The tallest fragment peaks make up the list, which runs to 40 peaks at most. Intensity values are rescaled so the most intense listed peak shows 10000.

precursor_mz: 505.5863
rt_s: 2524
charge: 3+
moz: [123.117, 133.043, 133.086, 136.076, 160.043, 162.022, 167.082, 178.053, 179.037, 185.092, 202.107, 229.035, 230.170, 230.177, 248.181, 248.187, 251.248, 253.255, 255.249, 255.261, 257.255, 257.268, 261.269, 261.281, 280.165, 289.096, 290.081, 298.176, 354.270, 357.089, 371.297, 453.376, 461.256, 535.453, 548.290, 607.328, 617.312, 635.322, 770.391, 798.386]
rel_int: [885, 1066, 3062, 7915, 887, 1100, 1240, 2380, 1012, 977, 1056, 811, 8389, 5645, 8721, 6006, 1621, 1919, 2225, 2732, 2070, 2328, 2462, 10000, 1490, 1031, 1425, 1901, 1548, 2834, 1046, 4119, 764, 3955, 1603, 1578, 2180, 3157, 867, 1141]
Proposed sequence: (tmt)-SSGSSYPSLLQC(cam) - moderate
Precursor neutral mass: 1513.737 Da
Peak identities:
461.256	b3
548.290	b4
635.322	b5
798.386	b6
289.096	y2-H2O
290.081	y2-NH3
617.312	b5-H2O
607.328	a5
770.391	a6
133.043	Imm-C(cam)
136.076	Imm-Y
230.170	tag ion

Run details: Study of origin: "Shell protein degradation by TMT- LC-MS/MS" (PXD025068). The sample comes from Spondylus gaederopus. The sample: material: shell powder; extract: intracrystalline proteins, acid-soluble and acid-insoluble matrix combined; treatment: artificial ageing by heating at 110 °C; tmt channels: heating times 0, 1, 2, 4, 8, 16, 24, 48, 96, 240 h plus blank. Proteolysis was carried out with trypsin. MS instrument: Q Exactive HF.